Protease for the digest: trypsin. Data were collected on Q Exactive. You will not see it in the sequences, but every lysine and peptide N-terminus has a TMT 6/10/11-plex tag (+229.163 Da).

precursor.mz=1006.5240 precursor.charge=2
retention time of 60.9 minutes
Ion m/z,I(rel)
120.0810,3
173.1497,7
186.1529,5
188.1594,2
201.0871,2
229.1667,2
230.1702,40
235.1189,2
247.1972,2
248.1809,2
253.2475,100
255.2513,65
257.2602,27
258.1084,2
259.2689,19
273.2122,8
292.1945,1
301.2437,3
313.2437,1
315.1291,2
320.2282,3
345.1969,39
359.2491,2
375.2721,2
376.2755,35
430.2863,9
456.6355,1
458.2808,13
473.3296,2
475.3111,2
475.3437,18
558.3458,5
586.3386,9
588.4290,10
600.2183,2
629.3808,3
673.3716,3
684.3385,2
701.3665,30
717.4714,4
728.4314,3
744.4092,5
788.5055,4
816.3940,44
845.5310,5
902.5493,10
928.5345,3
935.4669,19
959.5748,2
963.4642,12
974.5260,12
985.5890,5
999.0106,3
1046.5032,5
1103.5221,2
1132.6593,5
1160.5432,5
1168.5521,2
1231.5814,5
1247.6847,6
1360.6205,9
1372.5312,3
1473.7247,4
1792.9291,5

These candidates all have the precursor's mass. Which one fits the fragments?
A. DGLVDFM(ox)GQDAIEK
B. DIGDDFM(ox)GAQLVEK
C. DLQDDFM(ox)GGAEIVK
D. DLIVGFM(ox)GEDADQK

Candidate C.

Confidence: very high
Assignments: 120.0810 [imm F], 230.1702 [intact tag], 258.1084 [GAE internal], 315.1291 [GGAE internal], 345.1969 [b1], 359.2491 [y1-NH3], 376.2755 [y1], 430.2863 [a2], 458.2808 [b2], 475.3437 [y2], 558.3458 [a3], 586.3386 [b3], 588.4290 [y3], 673.3716 [a4], 684.3385 [b4-NH3], 701.3665 [b4], 717.4714 [y4], 788.5055 [y5], 816.3940 [b5], 845.5310 [y6], 902.5493 [y7], 935.4669 [a6], 963.4642 [b6], 974.5260 [precursor-CH4SO^2+], 985.5890 [y8-CH4SO], 1046.5032 [b7-CH4SO], 1103.5221 [b8-CH4SO], 1132.6593 [y9-CH4SO], 1160.5432 [b9-CH4SO], 1231.5814 [b10-CH4SO], 1247.6847 [y10-CH4SO], 1360.6205 [b11-CH4SO]